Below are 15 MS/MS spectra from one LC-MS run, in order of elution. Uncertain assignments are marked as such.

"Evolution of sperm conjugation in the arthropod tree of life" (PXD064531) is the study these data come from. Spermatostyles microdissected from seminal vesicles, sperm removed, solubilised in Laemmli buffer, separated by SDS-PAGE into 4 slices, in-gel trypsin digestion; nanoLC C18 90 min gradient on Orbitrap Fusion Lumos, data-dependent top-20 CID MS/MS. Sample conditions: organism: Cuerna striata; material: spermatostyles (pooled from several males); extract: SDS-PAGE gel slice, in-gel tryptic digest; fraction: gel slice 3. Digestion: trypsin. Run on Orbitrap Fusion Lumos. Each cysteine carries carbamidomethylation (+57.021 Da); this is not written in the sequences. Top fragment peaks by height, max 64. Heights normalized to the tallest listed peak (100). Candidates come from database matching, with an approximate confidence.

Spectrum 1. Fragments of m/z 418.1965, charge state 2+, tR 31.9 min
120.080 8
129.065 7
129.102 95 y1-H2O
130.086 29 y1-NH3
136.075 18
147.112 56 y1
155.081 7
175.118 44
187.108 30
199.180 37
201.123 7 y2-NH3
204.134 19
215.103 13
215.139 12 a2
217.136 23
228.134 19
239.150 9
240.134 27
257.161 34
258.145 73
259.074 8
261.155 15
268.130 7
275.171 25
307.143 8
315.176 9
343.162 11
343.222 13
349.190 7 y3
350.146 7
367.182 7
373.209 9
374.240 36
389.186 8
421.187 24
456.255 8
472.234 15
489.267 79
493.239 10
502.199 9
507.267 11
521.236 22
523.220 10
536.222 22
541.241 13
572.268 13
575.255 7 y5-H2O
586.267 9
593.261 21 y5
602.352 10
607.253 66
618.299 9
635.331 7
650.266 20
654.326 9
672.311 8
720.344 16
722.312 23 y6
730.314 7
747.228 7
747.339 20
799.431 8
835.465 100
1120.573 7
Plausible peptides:
1. LEEDMAK (more likely than not, 80%)

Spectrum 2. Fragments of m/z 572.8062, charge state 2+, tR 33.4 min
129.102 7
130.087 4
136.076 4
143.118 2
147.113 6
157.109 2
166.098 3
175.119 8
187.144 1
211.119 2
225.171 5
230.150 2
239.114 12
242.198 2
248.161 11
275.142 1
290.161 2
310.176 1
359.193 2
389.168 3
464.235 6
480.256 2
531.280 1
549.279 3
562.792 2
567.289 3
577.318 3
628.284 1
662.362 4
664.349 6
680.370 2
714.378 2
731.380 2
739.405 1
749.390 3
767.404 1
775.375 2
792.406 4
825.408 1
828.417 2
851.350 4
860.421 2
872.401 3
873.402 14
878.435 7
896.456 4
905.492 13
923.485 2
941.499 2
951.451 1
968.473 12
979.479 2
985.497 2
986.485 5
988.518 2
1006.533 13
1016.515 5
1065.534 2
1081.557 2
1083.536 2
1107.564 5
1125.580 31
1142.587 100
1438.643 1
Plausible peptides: no reliable match

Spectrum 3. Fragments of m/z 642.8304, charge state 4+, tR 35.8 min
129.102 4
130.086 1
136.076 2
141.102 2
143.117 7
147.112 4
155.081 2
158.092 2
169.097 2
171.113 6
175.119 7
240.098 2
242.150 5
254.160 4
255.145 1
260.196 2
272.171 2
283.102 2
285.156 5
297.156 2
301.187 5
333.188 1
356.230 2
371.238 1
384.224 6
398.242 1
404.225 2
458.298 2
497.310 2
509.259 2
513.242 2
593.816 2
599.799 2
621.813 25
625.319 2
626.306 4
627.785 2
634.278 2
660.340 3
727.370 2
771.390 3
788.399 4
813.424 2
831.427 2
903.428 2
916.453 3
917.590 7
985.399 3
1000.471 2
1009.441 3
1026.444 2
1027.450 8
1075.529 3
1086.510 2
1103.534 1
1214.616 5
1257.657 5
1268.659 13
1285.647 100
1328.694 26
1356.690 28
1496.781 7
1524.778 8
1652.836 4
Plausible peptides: unknown

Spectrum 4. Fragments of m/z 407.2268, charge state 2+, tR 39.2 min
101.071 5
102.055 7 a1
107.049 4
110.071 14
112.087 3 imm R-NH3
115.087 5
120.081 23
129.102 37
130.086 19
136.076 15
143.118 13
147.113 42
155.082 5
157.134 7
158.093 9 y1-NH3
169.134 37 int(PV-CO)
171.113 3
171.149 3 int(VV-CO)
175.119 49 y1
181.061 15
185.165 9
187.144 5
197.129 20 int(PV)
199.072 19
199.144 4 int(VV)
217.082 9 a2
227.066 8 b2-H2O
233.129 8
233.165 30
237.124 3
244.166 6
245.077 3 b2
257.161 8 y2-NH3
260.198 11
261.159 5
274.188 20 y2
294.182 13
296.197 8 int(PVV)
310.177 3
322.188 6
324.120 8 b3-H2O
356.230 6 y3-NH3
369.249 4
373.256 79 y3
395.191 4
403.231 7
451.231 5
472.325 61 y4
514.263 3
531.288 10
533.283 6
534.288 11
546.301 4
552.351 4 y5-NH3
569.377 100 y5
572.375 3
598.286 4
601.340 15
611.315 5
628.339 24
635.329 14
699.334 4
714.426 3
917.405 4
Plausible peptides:
1. EDPVVVR (highly likely, 90%)

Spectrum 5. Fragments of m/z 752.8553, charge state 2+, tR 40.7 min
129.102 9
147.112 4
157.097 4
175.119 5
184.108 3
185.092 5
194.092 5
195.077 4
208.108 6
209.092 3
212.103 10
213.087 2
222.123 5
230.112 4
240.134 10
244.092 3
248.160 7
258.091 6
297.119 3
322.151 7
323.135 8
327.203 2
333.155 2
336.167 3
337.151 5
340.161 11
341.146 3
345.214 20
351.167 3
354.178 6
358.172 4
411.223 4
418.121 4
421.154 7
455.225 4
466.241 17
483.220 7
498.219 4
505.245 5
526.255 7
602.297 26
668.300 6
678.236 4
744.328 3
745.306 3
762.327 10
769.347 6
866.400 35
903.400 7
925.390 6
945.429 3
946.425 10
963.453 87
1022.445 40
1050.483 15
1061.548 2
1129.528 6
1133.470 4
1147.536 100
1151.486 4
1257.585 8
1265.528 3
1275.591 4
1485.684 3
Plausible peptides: no confident match

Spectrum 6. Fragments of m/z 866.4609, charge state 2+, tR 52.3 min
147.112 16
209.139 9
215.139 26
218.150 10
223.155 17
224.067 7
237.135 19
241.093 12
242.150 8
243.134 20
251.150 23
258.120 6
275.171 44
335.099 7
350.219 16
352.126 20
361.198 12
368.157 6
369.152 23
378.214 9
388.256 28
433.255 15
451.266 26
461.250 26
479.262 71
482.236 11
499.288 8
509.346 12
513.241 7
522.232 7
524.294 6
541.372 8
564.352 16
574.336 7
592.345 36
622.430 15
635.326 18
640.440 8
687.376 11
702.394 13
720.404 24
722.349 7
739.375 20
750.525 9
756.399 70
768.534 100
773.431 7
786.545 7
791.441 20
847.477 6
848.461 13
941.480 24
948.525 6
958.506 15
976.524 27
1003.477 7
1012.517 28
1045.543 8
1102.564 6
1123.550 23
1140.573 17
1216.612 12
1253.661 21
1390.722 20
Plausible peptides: no confident match

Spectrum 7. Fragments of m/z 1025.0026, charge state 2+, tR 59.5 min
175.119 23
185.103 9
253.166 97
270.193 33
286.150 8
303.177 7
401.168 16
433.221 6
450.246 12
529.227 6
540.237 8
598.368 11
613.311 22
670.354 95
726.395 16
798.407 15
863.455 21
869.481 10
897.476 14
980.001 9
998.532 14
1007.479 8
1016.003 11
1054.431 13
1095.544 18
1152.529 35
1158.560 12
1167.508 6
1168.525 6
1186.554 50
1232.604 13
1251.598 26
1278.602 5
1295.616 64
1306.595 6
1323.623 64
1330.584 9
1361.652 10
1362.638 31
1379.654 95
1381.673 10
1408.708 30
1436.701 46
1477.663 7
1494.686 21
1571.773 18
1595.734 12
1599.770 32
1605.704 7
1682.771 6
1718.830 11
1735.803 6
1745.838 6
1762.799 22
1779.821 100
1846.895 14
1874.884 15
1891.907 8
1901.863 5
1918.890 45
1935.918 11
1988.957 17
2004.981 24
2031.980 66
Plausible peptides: no reliable match

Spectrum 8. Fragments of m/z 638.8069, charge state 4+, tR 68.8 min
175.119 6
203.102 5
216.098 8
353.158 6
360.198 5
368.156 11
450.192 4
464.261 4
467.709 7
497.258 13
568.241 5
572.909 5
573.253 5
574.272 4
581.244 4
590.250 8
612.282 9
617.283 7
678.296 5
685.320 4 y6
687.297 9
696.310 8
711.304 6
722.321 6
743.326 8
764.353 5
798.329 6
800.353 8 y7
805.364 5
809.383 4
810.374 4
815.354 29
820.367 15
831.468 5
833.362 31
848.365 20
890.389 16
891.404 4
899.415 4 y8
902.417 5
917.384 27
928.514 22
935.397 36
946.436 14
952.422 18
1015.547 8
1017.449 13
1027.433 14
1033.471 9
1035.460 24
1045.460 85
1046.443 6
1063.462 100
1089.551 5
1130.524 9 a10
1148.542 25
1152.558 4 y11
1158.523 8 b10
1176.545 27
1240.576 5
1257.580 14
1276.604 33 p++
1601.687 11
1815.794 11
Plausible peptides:
1. KVANPFEPDCELGPVVDGEQHSK (about even, 60%)

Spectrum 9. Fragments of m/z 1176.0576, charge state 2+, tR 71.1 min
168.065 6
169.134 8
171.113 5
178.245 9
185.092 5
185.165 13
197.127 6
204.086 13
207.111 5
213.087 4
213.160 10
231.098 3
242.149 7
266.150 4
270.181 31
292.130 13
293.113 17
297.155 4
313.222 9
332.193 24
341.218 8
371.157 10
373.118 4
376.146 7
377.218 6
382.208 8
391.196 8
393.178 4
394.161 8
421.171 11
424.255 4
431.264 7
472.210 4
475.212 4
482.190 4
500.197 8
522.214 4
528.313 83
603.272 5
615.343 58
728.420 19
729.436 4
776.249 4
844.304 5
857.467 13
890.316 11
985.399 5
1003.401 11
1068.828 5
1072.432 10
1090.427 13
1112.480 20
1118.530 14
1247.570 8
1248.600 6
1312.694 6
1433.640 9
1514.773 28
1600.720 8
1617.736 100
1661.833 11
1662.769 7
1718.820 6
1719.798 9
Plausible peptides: unidentified

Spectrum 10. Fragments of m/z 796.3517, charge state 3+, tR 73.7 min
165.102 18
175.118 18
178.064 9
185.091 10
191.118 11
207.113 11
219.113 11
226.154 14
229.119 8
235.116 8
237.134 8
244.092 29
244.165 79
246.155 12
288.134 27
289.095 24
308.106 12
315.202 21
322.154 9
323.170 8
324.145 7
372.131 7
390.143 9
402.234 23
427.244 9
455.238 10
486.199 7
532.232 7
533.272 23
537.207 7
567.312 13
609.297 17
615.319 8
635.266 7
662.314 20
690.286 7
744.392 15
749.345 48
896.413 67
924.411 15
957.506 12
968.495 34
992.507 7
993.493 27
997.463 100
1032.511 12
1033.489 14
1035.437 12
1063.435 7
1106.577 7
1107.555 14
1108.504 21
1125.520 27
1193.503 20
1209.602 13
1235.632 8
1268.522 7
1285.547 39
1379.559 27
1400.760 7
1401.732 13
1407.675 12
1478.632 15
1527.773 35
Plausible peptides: unknown
Seems to contain ions of: ASFCQTFSEMSAPK, charge 2, m/z 795.85; its peaks: 244.17 (y2); 315.20 (y3); 402.23 (y4); 533.27 (y5); 662.31 (y6); 749.35 (y7); 896.41 (y8); 997.46 (y9); 1125.52 (y10); 1285.55 (y11)

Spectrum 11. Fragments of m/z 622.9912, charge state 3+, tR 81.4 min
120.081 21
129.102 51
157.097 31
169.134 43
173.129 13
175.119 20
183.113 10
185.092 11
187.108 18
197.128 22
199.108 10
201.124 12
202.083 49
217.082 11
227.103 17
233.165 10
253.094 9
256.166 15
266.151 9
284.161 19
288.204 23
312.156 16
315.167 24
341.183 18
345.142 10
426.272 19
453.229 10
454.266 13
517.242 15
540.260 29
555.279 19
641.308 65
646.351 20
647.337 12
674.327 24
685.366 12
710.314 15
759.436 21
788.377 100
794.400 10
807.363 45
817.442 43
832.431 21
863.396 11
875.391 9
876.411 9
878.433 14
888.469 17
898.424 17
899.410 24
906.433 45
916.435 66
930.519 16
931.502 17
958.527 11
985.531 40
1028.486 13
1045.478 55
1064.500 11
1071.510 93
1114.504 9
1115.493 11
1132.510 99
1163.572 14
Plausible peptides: unknown

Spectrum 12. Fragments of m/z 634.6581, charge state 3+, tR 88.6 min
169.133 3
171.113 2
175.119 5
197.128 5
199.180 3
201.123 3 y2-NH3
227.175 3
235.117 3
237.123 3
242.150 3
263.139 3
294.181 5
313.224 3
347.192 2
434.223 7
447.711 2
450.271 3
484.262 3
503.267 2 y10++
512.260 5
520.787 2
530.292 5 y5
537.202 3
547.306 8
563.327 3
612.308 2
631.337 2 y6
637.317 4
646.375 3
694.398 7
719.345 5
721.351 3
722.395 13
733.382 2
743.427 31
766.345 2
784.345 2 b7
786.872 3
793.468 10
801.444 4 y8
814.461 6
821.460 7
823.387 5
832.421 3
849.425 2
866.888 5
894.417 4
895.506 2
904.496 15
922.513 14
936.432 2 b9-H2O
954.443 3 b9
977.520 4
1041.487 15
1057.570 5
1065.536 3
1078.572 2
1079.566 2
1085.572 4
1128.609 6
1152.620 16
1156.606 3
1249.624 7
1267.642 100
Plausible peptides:
1. EFPHMAALGFGLTPNTAK (more likely than not, 80%)

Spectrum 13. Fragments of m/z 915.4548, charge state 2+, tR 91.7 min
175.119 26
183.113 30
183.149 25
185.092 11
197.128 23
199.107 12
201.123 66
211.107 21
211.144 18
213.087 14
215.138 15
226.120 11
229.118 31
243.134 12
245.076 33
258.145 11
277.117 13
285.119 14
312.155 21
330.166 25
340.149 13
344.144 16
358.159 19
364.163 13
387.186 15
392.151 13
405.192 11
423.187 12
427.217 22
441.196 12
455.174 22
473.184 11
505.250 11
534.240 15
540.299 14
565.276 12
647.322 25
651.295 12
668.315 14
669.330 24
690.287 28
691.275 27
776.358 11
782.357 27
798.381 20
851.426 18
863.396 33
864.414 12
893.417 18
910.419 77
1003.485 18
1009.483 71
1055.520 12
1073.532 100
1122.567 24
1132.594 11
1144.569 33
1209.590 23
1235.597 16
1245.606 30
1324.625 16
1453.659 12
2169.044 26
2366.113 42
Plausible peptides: unassigned
Seems to contain ions of: DDFEDSLVQNYCGLR, charge 2, m/z 915.90; its peaks: 175.12 (y1); 668.32 (y5); 782.36 (y6); 910.42 (y7); 1009.48 (y8); 1122.57 (y9); 1324.63 (y11)

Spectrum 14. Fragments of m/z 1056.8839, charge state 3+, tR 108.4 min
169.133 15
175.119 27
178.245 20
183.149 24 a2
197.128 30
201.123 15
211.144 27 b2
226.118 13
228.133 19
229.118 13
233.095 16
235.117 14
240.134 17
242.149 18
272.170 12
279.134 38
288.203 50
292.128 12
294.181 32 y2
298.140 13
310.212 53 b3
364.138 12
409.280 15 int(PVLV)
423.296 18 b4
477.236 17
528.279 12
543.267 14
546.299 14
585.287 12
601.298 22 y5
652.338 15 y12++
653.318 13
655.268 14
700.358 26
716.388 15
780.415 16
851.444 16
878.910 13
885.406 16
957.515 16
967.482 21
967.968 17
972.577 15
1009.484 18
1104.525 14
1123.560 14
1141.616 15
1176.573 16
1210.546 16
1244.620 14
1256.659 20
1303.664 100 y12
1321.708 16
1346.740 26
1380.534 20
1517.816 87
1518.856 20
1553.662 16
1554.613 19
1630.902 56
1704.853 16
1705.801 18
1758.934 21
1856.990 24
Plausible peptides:
1. LPVLVGSGLTADNVQHYTNATGFIVGSYFK (highly likely, 90%)

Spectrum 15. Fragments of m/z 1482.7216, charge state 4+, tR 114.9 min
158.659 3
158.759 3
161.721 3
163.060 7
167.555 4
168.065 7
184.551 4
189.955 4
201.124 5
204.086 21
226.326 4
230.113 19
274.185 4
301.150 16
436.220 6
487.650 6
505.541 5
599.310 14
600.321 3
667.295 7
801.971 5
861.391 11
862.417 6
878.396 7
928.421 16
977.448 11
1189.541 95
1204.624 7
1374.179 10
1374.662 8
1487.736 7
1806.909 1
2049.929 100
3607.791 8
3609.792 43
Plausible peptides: none found